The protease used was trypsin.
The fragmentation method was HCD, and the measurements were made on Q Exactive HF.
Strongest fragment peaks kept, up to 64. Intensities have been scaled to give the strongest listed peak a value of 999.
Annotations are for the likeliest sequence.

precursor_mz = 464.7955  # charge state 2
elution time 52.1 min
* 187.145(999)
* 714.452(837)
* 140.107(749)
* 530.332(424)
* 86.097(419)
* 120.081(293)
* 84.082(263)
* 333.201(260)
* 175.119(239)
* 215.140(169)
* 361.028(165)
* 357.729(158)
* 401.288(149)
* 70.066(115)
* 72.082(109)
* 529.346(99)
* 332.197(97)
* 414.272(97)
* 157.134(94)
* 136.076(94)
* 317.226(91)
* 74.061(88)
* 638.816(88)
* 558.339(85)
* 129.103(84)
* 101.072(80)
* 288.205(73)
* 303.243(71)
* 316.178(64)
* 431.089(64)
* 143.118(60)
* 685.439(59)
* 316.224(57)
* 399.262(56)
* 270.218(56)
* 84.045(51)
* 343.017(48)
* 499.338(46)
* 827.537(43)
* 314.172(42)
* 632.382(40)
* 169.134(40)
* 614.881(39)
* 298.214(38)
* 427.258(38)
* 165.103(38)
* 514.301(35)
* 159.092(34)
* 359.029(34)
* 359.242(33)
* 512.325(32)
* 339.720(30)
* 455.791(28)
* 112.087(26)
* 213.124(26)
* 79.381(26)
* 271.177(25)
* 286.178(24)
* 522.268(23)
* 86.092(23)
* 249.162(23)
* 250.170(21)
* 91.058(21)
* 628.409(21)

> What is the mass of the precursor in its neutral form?
927.576 Da, where the mass equals 2 times (m/z − 1.00728).

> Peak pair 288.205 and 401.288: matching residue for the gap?
It works out to 113.083, which fits leucine or isoleucine (L/I) (residue mass 113.084).

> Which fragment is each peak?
[(74.061, "a1"), (84.045, "E-18 immonium"), (86.097, "L/I immonium"), (112.087, "R-17 immonium"), (175.119, "y1"), (187.145, "a2"), (215.140, "b2"), (270.218, "internal-LK(prop)-28"), (271.177, "y2-17"), (286.178, "internal-K(prop)E-28"), (288.205, "y2"), (298.214, "internal-LK(prop)"), (314.172, "internal-K(prop)E"), (357.729, "y5(2+)"), (399.262, "b3"), (401.288, "y3"), (414.272, "y6(2+)"), (427.258, "internal-LK(prop)E"), (455.791, "p-18(2+)"), (512.325, "y4-18"), (530.332, "y4"), (714.452, "y5"), (827.537, "y6")]

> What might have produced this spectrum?
TLK(prop)EILR
Chance of being right: 90%